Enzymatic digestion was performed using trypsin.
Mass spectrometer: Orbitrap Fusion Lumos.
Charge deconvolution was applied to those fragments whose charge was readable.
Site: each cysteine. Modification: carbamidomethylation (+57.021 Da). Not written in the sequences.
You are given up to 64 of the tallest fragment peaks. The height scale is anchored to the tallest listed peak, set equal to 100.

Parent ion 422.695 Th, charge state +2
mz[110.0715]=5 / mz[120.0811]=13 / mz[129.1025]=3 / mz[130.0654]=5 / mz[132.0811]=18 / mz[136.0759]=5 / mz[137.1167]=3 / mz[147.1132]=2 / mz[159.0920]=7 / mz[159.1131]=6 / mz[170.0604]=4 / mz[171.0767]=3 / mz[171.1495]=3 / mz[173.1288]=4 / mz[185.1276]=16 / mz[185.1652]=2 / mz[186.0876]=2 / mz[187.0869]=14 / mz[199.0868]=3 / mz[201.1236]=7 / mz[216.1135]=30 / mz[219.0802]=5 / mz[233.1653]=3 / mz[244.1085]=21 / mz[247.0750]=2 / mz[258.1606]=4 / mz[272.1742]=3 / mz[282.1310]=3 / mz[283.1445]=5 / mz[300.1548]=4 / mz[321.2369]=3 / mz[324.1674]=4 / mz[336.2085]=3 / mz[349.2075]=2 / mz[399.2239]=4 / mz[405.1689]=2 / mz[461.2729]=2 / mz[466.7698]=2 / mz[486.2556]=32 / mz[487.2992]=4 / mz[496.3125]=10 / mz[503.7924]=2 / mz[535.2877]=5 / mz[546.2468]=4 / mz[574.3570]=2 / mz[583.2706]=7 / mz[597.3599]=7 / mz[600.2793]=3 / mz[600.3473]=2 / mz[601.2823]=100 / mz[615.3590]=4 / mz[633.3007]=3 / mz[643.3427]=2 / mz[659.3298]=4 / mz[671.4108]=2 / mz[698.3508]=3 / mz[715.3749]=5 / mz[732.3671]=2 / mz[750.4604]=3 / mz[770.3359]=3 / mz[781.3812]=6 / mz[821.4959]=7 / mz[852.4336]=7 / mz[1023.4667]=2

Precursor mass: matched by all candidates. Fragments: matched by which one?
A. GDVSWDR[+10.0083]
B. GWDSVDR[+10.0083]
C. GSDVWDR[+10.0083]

Candidate B, GWDSVDR[+10.0083]. How many b and y ions does each candidate match? 2 for A, 6 for B and 2 for C.

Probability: 99%
Identified fragments: 185.1276 y1 | 300.1548 y2 | 399.2239 y3 | 486.2556 y4 | 601.2823 y5 | 244.1085 b2 | 583.2706 y5-H2O | 770.3359 y6-NH3 | 216.1135 a2 | 159.0920 imm W